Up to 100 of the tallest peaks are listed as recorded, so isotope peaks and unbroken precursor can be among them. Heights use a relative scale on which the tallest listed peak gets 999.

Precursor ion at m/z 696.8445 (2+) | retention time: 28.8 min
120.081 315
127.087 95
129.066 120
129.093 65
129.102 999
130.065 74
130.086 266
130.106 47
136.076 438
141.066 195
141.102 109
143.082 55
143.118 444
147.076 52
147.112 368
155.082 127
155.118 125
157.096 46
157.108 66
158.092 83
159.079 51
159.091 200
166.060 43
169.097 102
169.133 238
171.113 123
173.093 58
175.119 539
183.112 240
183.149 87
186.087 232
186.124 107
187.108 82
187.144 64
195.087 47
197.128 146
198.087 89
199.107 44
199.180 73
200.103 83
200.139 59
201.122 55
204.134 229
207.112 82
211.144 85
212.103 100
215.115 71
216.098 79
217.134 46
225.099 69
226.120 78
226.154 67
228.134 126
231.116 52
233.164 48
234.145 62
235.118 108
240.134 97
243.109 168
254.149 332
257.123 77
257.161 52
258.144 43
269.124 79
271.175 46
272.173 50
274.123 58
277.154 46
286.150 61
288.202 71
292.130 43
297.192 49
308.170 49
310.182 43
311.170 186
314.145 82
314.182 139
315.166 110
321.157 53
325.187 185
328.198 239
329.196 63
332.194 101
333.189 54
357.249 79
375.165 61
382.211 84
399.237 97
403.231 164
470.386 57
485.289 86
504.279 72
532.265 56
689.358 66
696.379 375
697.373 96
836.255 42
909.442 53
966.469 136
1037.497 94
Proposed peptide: GLGGAAGGYANTAQGK (secure, 99%)
Modifications: none; Precursor neutral mass: 1391.674 Da; Order not shown by the fragments: G1-L2, G4-A5, G8-Y9, A10-N11
Marked peaks: 147.112 -> y(1) | 204.134 -> y(2) | 332.194 -> y(3) | 403.231 -> y(4) | 504.279 -> y(5) | 689.358 -> y(7) | 909.442 -> y(9) | 966.469 -> y(10) | 1037.497 -> y(11) | 171.113 -> b(2) | 228.134 -> b(3) | 129.102 -> y(1)-H2O | 130.086 -> y(1)-NH3 | 186.124 -> y(2)-H2O | 187.108 -> y(2)-NH3 | 314.182 -> y(3)-H2O | 315.166 -> y(3)-NH3 | 143.118 -> a(2) | 200.139 -> a(3) | 186.087 -> internal GGA | 200.103 -> internal GAA | 257.123 -> internal AQG | 292.130 -> internal GYA | 136.076 -> immonium Y | 130.106 -> y(1)-H2O 13C

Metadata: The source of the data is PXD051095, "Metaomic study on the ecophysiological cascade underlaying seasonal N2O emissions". Recorded for this sample: organism: wastewater treatment plant microbial community; extract: total protein, tryptic peptides. The digestion used trypsin. Spectra were recorded on Q Exactive Plus using HCD fragmentation.